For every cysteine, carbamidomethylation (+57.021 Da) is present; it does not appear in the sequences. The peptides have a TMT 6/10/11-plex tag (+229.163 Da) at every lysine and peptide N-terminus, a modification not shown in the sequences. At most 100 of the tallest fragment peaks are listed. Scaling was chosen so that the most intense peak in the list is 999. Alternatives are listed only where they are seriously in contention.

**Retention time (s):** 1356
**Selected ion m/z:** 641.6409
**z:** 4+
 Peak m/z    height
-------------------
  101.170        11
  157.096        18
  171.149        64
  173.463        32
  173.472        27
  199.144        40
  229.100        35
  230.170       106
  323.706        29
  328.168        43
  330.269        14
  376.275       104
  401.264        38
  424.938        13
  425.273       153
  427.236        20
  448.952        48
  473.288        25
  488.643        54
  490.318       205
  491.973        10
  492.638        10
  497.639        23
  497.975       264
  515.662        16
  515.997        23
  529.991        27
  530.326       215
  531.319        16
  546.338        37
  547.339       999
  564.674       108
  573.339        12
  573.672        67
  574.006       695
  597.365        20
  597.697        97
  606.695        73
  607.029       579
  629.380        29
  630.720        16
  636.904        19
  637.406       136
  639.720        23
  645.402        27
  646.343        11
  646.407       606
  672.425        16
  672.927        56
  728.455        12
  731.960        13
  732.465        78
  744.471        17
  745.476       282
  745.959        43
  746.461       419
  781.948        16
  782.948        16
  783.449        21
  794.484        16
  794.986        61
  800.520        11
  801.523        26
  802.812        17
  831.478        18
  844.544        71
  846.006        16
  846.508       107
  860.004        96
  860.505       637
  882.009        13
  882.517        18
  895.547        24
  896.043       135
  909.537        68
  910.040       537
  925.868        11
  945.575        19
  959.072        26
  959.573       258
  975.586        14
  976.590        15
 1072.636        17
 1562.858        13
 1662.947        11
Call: VKDKDAFPMVVVGNK, probability 99%
Modified residues: only the fixed ones; Theoretical neutral mass: 2562.5379 Da; Mass error: -1.3 ppm; Matched intensity: 81%; Bonds covered: 11 of 14; Source protein: Ras-like protein (CTHT_0039070, G0S3W0); Residues: 108-122; Order not shown by the fragments: V1-D3, K4-D5
Assigned peaks: 547.339 -> y_3 | 574.006 -> b_9+++ | 860.505 -> b_9++ | 646.407 -> y_4 | 607.029 -> b_10+++ | 910.040 -> b_10++ | 746.461 -> b_7++ | 745.476 -> y_5 | 497.975 -> b_7+++ | 959.573 -> b_11++ | 530.326 -> b_8+++ | 490.318 -> y_2 | 425.273 -> b_5+++ | 637.406 -> b_5++ | 230.170 -> cleaved tag | 376.275 -> y_1 | 844.544 -> y_6 | 171.149 -> int. VV-CO | 794.986 -> b_8++ | 672.927 -> b_6++ | 448.952 -> b_6+++ | 328.168 -> int. PMV | 199.144 -> int. VV | 401.264 -> b_3++ | 229.100 -> int. PM | 629.380 -> y_4-NH3 | 323.706 -> y_4++ | 801.523 -> b_3 | 473.288 -> y_2-NH3 | 427.236 -> int. PMVV | 945.575 -> int. KDKD | 882.517 -> y_12++ isotope | 157.096 -> int. VG | 1072.636 -> y_8 | 976.590 -> y_7 isotope | 975.586 -> y_7 | 882.009 -> y_12++ | 728.455 -> y_5-NH3

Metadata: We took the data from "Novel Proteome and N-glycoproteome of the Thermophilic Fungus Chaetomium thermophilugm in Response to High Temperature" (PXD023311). Biological source: Thermochaetoides thermophila. Conditions of this sample: strain: CGMCC 3.17990; material: mycelium; medium: CCM medium; time: 3 days growth; temperature: 30, 50 and 55 °C mixed in one TMT set; fraction: 3. The proteins underwent trypsin digestion. Tandem mass spectra were obtained on Q Exactive Plus by means of HCD fragmentation.